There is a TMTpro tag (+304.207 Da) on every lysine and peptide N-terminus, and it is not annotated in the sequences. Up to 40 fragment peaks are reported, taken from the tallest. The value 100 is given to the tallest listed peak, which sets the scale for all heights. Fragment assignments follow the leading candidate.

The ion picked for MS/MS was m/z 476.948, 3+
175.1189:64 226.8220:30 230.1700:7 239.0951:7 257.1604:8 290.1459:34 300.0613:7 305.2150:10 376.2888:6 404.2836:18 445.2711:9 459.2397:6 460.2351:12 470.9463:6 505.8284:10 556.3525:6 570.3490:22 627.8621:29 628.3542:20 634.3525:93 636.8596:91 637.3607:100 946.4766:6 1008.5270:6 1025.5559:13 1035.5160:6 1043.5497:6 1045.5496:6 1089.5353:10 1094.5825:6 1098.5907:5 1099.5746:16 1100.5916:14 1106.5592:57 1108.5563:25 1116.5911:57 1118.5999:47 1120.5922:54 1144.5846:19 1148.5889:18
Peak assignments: y1 175.1189, y2 290.1459, y6 1025.5559, b1 404.2836, b4++ 505.8284, b5++ 570.3490, b6++ 627.8621, y6-NH3 1008.5270, a1 376.2888, prec-H2O+++ 470.9463, whole tag 305.2150
Sequences that fit:
1) VSSKEDR (95%)
Modifications: only the fixed ones; Formula: C48[13C]14H107N13[15N]4O20; Explained intensity: 23%; Bonds covered: 4 of 6; Measured neutral mass: 1427.822 Da

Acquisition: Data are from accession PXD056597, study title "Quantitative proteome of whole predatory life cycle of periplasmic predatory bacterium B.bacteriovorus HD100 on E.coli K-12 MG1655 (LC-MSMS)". Derived from Bdellovibrio bacteriovorus HD100. Sample details: strain: HD100 and K-12 MG1655; material: cell pellet; genotype: wild type; medium: Ca/HEPES buffer. Proteins were cut into peptides with trypsin. The spectra were recorded on Orbitrap Fusion Lumos.